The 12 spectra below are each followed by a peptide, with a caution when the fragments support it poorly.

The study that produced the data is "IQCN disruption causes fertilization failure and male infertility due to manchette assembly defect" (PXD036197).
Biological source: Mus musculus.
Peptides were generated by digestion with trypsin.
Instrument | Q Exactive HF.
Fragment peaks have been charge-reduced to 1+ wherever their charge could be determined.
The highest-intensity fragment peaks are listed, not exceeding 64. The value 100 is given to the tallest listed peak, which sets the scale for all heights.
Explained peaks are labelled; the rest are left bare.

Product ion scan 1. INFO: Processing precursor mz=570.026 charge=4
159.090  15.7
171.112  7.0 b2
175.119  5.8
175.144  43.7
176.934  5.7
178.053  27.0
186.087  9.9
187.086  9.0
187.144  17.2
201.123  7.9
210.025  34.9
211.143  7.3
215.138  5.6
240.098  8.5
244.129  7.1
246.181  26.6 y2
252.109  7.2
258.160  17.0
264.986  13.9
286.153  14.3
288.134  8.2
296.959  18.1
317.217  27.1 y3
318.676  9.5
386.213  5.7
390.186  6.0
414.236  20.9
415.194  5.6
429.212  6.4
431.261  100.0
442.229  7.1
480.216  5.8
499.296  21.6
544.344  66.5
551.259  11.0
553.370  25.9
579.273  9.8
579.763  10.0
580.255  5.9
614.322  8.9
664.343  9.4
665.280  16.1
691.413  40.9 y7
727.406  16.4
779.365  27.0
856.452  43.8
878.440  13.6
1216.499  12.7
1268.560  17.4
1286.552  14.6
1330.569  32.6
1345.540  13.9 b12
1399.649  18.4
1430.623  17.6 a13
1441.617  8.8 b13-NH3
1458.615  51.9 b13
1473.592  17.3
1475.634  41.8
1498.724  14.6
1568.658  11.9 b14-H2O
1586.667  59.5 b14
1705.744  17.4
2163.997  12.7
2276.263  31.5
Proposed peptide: GIHM(+15.99)QGIGC(+57.02)DEMLQGFAVAVK (30%); alternatively GIHMQGIGC(+57.02)DEM(+15.99)LQGFAVAVK (20%)
The fragments leave the site open.
Measured neutral mass: 2276.075 Da

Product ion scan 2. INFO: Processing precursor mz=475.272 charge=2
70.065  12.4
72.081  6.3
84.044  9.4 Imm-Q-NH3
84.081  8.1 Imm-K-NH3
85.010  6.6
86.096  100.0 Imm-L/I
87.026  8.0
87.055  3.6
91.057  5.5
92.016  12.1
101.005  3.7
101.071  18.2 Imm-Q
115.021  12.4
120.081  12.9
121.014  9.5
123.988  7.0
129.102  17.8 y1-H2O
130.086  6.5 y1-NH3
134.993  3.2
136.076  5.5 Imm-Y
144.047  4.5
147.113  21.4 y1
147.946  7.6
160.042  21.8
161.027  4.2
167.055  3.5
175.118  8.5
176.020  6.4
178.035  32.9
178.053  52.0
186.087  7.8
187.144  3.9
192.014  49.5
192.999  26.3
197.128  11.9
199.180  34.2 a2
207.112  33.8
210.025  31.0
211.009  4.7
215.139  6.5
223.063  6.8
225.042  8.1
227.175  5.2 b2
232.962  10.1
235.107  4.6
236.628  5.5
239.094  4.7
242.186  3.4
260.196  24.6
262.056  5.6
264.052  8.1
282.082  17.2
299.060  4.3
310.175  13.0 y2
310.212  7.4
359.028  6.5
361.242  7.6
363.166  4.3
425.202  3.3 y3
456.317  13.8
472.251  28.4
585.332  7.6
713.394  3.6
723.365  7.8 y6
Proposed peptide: LIGQLDYK (50%)
Measured neutral mass: 948.529 Da

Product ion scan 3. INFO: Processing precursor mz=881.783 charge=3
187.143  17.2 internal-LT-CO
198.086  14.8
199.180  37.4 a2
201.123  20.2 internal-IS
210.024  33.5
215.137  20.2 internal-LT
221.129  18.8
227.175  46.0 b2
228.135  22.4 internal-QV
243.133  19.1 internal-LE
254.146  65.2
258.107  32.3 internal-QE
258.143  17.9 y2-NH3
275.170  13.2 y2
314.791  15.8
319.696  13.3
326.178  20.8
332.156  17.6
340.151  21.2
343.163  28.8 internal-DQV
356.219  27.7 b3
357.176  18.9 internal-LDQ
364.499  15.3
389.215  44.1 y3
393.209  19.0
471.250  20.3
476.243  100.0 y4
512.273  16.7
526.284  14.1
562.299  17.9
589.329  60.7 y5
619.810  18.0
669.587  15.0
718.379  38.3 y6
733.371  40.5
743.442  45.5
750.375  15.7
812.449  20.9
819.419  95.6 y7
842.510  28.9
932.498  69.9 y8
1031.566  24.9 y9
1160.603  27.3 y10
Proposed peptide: ILELDQVDDGASVQEVLTEISNQK (90%)
Modifications: none
Measured neutral mass: 2642.327 Da
Stretches of unproven order: L4-Q14, Q23-K24

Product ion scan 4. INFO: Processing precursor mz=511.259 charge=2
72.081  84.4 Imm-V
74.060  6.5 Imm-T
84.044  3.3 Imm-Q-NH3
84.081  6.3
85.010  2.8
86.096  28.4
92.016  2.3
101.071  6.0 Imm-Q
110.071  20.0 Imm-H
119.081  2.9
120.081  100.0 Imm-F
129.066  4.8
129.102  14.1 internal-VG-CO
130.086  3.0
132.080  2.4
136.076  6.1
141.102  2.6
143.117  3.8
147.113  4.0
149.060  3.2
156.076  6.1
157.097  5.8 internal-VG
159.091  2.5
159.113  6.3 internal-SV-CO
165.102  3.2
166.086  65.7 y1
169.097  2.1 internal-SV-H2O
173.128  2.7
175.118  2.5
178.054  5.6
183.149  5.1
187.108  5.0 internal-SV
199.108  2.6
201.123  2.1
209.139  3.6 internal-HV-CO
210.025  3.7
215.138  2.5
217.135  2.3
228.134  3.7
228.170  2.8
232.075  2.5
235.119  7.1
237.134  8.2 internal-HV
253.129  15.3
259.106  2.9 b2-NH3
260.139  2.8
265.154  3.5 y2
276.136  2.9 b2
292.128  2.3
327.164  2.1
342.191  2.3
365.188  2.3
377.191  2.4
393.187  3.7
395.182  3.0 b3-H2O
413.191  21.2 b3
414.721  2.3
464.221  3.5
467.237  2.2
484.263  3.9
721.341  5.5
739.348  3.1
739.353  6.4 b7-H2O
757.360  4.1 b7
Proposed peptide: FQHVGTSVF (90%)
Modifications: none
Measured neutral mass: 1020.503 Da
Stretches of unproven order: F1-Q2, V4-S7

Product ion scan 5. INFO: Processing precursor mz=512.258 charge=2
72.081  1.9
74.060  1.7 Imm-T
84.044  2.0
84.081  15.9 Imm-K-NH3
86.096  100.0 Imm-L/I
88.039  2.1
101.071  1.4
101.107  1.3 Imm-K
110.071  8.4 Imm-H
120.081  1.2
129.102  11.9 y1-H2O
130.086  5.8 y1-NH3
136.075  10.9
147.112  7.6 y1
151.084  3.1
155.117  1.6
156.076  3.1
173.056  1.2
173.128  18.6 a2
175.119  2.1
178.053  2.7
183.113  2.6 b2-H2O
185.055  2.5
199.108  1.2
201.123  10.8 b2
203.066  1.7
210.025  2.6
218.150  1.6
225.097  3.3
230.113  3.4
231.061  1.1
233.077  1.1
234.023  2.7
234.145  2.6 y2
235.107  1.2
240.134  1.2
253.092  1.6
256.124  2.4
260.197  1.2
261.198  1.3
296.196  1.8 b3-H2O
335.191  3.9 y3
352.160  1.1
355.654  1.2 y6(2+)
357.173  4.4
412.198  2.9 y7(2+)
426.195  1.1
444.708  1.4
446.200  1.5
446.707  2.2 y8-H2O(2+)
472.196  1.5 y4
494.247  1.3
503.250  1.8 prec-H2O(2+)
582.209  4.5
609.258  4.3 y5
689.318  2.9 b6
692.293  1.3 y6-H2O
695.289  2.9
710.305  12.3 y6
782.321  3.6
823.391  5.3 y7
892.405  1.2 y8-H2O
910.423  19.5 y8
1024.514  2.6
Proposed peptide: ISITHDTSK with a sodium ion in place of a proton (+21.982 Da); the site is not settled (90%)
Measured neutral mass: 1022.501 Da

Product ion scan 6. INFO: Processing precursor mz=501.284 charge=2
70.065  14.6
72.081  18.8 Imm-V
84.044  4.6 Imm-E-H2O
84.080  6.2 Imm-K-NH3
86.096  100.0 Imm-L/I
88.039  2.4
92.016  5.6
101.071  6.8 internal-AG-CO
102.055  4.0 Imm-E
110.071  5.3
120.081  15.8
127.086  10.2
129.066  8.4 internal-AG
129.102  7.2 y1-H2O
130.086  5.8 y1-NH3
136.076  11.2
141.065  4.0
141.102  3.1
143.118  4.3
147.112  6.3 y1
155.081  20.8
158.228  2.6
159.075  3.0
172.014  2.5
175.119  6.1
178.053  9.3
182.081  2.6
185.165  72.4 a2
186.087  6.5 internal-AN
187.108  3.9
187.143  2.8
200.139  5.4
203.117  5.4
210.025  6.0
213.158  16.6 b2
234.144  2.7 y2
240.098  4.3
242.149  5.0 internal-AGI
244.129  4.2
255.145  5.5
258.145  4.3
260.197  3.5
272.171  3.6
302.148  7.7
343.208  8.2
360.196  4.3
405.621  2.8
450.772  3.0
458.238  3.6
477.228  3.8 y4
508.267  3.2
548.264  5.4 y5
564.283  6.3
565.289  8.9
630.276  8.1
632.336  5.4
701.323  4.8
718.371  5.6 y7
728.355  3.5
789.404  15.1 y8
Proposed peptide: IVAGIANESK (85%)
Modifications: none
Measured neutral mass: 1000.553 Da
Stretches of unproven order: I1-V2, G4-I5, N7-E8

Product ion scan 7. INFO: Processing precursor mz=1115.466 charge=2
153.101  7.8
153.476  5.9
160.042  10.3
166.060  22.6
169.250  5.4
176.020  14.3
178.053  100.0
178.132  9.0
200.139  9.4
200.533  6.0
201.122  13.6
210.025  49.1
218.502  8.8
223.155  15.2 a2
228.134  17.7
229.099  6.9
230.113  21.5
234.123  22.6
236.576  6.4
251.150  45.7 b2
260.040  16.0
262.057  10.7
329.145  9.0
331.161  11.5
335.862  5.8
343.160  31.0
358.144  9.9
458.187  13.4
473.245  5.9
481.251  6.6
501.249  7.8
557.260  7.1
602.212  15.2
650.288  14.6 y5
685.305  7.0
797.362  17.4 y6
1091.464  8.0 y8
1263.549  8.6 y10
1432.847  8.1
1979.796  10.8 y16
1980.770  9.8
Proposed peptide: IHPMEEDDTAMYFC(+57.02)QQSK (90%)
Modifications: carbamidomethylation on C14
Measured neutral mass: 2228.917 Da
Stretches of unproven order: I1-H2, P3-D8, T9-A10, M11-Y12, C14-K18

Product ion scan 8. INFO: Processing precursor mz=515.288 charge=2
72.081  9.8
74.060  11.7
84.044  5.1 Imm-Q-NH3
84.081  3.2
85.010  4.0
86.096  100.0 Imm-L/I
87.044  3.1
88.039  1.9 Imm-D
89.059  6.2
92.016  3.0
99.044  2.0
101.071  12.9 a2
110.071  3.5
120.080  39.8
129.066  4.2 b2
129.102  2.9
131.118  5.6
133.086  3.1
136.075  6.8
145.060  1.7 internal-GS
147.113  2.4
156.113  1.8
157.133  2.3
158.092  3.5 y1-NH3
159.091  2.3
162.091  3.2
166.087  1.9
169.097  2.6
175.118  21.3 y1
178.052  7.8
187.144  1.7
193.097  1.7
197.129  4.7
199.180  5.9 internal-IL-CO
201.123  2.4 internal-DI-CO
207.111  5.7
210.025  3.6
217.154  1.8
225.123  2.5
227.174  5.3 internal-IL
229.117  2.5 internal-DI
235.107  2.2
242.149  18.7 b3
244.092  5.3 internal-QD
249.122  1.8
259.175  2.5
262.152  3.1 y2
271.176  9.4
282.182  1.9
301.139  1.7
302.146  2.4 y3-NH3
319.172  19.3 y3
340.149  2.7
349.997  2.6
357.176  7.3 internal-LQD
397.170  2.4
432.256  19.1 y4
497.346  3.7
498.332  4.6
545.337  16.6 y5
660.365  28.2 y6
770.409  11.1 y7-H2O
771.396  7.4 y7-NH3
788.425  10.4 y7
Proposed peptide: GALQDILGSR (99%)
Modifications: none
Measured neutral mass: 1028.561 Da
Stretches of unproven order: G1-A2

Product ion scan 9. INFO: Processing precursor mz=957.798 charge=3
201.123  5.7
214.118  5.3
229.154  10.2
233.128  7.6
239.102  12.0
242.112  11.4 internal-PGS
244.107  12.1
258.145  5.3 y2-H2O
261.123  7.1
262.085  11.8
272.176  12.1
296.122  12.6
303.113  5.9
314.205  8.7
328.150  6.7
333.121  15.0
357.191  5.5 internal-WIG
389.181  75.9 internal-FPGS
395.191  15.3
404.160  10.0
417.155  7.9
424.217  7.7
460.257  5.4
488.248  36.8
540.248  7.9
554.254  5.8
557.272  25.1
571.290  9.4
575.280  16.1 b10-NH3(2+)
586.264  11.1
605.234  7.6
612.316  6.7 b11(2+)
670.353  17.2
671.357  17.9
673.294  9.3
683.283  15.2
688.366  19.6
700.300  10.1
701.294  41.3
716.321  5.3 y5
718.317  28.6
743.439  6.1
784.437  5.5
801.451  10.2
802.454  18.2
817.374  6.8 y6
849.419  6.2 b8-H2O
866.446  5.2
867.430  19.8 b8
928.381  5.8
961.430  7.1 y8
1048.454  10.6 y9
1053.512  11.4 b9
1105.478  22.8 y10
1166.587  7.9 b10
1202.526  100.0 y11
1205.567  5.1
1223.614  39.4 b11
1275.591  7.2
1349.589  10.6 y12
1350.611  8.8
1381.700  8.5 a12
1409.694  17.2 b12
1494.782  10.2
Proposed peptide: Q(+0.98)RPGQGLEWIGWIFPGSGSTYYNEK (65%); alternatively QRPGQ(+0.98)GLEWIGWIFPGSGSTYYNEK (30%)
The fragments leave the site open.
Measured neutral mass: 2870.372 Da

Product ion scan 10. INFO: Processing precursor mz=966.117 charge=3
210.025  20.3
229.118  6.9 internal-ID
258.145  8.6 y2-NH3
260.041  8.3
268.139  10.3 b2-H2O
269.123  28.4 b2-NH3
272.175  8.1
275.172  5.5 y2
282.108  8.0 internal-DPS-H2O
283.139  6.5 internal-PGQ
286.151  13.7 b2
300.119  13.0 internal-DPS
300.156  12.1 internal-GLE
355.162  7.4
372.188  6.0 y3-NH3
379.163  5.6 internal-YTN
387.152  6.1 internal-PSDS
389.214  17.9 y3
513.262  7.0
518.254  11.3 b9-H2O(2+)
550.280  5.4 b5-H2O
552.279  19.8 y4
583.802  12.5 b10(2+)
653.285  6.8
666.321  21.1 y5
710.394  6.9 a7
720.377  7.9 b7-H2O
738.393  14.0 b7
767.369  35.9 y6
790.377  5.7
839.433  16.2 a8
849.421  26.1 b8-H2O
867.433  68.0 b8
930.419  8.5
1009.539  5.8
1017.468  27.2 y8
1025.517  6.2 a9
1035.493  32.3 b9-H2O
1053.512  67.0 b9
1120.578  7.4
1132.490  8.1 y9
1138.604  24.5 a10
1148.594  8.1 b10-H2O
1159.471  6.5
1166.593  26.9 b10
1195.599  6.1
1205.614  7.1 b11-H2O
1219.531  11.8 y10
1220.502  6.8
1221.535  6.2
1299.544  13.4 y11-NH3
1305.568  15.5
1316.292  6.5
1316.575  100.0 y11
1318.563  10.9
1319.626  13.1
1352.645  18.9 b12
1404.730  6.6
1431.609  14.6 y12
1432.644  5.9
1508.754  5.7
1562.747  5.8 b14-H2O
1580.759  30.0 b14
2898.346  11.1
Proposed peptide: Q(+0.98)RPGQGLEWIGEIDPSDSYTNYNQK (99%)
Modifications: deamidation on Q1
Measured neutral mass: 2895.329 Da
Stretches of unproven order: Q1-R2, P3-L7, G11-E12, S18-Y19, Q24-K25

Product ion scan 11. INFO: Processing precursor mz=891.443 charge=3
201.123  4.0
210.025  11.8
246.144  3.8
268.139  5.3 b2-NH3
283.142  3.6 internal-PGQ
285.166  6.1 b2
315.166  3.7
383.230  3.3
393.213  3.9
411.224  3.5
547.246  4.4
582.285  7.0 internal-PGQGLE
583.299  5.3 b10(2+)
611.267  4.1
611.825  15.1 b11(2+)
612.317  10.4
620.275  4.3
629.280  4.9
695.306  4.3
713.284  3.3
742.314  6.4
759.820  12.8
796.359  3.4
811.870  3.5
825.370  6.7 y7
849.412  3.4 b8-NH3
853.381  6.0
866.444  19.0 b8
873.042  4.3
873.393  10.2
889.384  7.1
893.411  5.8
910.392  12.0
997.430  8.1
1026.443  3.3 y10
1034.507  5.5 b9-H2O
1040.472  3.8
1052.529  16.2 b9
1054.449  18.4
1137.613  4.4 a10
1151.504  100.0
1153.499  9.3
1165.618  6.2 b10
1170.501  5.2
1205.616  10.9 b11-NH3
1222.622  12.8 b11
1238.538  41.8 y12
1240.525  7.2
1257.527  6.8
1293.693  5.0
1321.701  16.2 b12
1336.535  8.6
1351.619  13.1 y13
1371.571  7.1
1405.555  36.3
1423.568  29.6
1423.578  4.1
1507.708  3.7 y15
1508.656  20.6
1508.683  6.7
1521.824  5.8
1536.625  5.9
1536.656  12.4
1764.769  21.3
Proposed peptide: QRPGQGLEWIGVIN(+0.98)PGSGGTNYNEK (85%)
Modifications: deamidation on N14
Measured neutral mass: 2671.307 Da
Stretches of unproven order: Q1-R2, P3-E8, N14-P15, G16-G18, G19-K25

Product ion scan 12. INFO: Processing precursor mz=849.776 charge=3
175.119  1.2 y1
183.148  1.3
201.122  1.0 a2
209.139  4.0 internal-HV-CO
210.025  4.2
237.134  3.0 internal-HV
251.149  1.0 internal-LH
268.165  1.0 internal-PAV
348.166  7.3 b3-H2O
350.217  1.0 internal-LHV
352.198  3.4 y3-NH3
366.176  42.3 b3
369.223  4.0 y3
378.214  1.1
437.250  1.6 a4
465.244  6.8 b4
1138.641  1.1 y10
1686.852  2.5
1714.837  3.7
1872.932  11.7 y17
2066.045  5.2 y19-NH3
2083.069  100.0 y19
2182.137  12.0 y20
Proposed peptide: DLHVPIPAVAEMNPNVNVFVPPR plus a sodium ion in place of a proton (+21.982 Da), site not determined (40%)
Measured neutral mass: 2546.306 Da